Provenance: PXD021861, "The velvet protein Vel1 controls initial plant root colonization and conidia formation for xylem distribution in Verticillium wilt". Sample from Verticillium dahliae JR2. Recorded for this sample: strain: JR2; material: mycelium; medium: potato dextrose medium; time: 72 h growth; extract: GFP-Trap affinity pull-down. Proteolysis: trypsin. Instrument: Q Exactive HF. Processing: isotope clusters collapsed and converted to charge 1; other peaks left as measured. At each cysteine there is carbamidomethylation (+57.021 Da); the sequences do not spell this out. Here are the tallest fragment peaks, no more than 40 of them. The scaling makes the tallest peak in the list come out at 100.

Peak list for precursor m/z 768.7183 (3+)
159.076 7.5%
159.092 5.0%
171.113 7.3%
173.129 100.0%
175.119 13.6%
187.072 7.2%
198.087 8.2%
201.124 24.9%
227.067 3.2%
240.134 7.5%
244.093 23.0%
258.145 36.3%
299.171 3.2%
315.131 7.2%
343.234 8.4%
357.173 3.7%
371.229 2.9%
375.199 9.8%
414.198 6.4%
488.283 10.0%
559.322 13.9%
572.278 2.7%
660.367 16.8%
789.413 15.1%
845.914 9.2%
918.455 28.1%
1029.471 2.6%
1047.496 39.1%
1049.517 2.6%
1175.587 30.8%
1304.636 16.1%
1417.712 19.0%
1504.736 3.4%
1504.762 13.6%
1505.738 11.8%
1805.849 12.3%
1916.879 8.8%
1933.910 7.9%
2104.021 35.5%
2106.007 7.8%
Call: SIGLQDWSLEKEEETALAER (99%)
Intensity explained: 87%
Explained peaks:
159.076 7.5% <none>
159.092 5.0% <immonium W>
171.113 7.3% <int IG>
173.129 100.0% <a2>
175.119 13.6% <y1>
187.072 7.2% <none>
198.087 8.2% <none>
201.124 24.9% <b2>
227.067 3.2% <none>
240.134 7.5% <b3-H2O>
244.093 23.0% <int QD>
258.145 36.3% <b3>
299.171 3.2% <int GLQ>
315.131 7.2% <none>
343.234 8.4% <a4>
357.173 3.7% <none>
371.229 2.9% <b4>
375.199 9.8% <y3>
414.198 6.4% <int GLQD>
488.283 10.0% <y4>
559.322 13.9% <y5>
572.278 2.7% <none>
660.367 16.8% <y6>
789.413 15.1% <y7>
845.914 9.2% <y14 2+>
918.455 28.1% <y8>
1029.471 2.6% <none>
1047.496 39.1% <y9>
1049.517 2.6% <none>
1175.587 30.8% <y10>
1304.636 16.1% <y11>
1417.712 19.0% <y12>
1504.736 3.4% <y13>
1504.762 13.6% <none>
1505.738 11.8% <none>
1805.849 12.3% <y15>
1916.879 8.8% <y16-NH3>
1933.910 7.9% <y16>
2104.021 35.5% <y18>
2106.007 7.8% <none>